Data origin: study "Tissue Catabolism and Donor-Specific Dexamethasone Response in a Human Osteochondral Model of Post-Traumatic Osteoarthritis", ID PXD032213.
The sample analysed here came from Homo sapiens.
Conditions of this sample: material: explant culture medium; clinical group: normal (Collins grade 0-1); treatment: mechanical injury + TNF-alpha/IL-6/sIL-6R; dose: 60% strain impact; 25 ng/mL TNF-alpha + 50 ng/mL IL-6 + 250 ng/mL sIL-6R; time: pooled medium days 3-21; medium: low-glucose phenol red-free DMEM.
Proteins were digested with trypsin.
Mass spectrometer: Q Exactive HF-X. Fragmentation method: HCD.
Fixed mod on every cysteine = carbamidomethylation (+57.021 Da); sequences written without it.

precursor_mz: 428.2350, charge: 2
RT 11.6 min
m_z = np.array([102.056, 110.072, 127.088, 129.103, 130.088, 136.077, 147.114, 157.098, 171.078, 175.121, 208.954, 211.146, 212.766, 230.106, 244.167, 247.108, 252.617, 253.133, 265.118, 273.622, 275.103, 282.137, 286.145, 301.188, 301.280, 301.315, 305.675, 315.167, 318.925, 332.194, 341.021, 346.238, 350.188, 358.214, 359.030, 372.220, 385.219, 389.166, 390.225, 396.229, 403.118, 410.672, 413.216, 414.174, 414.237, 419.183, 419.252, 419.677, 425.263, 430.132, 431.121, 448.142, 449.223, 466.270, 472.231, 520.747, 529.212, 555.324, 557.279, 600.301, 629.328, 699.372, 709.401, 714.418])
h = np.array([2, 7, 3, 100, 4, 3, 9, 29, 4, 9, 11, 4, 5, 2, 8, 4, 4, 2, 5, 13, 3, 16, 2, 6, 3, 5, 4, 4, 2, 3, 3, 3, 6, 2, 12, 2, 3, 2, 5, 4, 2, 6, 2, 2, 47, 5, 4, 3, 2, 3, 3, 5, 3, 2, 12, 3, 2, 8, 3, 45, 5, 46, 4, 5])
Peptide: GVVGEP(+15.99)GPK 0.90
Modified residues: oxidation on P6
Calculated mass: 854.4498 Da
Mass error: +6.6 ppm
Observed mass: 854.455 Da
Order not fixed by the main ion series: G1-V2, G4-E5
Explained peaks:
mz,ion
102.056,imm E
129.103,a2
130.088,y1-NH3
147.114,y1
157.098,b2
171.078,int. P(+15.99)G
244.167,y2
301.188,y3
350.188,y7++
396.229,y4-H2O
414.237,y4
600.301,y6
699.372,y7